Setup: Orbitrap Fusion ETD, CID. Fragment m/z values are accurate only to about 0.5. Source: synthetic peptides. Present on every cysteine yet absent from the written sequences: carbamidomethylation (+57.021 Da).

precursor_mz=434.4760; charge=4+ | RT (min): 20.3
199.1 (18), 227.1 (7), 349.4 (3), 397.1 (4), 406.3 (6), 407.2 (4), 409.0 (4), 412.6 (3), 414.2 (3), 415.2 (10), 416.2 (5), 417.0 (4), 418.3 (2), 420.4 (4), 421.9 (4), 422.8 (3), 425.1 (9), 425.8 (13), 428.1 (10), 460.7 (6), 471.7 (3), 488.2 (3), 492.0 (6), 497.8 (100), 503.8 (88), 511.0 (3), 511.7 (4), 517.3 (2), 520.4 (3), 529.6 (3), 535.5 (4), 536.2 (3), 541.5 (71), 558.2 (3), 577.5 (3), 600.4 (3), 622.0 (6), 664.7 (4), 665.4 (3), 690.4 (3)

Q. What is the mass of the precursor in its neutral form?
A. The expression (m/z − 1.00728) × 4 evaluates to 1733.875 Da.

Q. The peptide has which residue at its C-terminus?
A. Lysine [K].

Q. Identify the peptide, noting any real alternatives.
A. LIEHQALHAGEEPYK (0.99)

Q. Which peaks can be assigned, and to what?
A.
y13³⁺	503.8
y14³⁺	541.5
a2	199.1
y11³⁺	415.2
b2	227.1
b11²⁺	600.4
y5	665.4
y4	536.2
y12²⁺	690.4

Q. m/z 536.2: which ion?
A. Peak at m/z 536.2, assigned y4: the last 4 residues (EPYK), charge 1+.

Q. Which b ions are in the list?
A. b2 and b11.